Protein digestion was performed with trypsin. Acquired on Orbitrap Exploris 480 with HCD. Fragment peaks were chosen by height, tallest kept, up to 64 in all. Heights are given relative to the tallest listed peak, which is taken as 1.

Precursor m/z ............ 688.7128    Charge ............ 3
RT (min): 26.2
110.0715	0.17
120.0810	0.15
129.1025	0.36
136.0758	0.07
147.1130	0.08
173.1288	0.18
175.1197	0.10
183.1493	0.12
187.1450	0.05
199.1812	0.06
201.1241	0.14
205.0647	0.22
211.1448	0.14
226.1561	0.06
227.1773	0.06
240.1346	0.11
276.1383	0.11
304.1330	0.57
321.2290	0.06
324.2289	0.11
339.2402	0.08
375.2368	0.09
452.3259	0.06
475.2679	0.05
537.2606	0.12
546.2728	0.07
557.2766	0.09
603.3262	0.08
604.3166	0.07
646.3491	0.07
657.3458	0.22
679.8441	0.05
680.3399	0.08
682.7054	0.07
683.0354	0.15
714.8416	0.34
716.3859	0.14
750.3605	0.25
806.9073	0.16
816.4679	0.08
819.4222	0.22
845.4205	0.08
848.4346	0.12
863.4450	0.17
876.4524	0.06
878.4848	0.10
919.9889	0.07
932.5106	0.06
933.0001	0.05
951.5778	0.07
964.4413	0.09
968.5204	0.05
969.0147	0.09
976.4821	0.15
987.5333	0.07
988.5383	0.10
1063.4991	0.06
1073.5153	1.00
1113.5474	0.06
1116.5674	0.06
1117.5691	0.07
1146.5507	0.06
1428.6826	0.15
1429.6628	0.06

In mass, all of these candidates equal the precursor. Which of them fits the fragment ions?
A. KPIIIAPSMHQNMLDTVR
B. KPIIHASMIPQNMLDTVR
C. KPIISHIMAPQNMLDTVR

It's A: KPIIIAPSMHQNMLDTVR. Count the b and y ions that match: 17 for A, 12 for B and 11 for C.

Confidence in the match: 0.99
Fragment annotation:
ion	m/z
immonium H	110.0715
y1	175.1197
b2	226.1561
b3-H2O	321.2290
internal-PII	324.2289
b3	339.2402
y3	375.2368
b4	452.3259
y9 2+	557.2766
precursor-H2O 3+	682.7054
precursor-NH3 3+	683.0354
y12 2+	714.8416
y6-H2O	716.3859
y13 2+	750.3605
y14 2+	806.9073
y7	848.4346
y15 2+	863.4450
y16 2+	919.9889
b9	951.5778
y17 2+	968.5204
y17 2+ isotope	969.0147
y8	976.4821
y9	1113.5474
y12	1428.6826